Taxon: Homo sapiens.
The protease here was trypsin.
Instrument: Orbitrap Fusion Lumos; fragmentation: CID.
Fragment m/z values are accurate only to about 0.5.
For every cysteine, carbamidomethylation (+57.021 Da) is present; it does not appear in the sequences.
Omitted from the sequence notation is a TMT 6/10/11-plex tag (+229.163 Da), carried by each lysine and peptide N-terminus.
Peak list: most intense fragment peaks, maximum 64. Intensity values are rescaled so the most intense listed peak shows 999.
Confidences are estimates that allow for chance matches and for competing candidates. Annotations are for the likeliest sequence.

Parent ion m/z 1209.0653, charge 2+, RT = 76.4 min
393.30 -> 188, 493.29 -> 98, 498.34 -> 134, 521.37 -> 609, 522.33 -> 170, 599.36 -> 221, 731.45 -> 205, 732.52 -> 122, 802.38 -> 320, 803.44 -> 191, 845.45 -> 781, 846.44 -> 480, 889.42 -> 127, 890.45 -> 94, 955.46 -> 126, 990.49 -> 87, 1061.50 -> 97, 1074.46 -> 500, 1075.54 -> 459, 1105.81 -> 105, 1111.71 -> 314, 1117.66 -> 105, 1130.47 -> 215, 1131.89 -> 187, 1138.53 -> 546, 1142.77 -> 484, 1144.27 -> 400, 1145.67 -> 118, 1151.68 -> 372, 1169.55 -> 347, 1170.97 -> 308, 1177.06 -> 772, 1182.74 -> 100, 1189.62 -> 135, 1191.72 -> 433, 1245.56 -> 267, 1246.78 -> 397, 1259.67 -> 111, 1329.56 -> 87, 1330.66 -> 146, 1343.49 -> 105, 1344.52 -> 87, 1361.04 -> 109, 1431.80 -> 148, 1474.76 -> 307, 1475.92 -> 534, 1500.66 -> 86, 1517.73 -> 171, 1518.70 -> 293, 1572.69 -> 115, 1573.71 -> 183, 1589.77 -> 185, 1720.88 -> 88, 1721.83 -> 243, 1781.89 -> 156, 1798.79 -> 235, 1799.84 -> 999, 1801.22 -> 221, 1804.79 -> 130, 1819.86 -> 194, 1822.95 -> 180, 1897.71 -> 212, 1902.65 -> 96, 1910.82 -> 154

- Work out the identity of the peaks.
  498.34  y(4)+
599.36  y(5)+ +T
845.45  y(7)+ +FV
1074.46  y(9)+ +ND
1189.62  y(10)+ +D
1799.84  y(16)+
393.30  b(1)+ +Y
521.37  b(2)+ +Q
731.45  b(4)+ +PL
802.38  b(5)+ +A
889.42  b(6)+ +S
990.49  b(7)+ +T
1061.50  b(8)+ +A
1343.49  b(10)+ +S(+79.97)D
1572.69  b(12)+ +ND
1329.56  y(12)-H3PO4+
1517.73  y(14)-H3PO4+
1781.89  y(16)-H2O+
1798.79  y(17)-H3PO4+
1130.47  b(9)-H3PO4+
1245.56  b(10)-H3PO4+
1474.76  b(12)-H3PO4+
1720.88  b(14)-H3PO4+
493.29  a(2)+
522.33  b(2)+ 13C
732.52  b(4)+ 13C
803.44  b(5)+ 13C
846.44  y(7)+ 13C
1344.52  b(10)+ 13C

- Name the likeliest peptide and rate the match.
  * YQPLASTAS(+79.97)DNDFVTPEPR | 85%
* YQPLAST(+79.97)ASDNDFVTPEPR | 10%
These differ only in where the modification sits.

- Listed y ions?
  y4, y5, y7, y9, y10 and y16.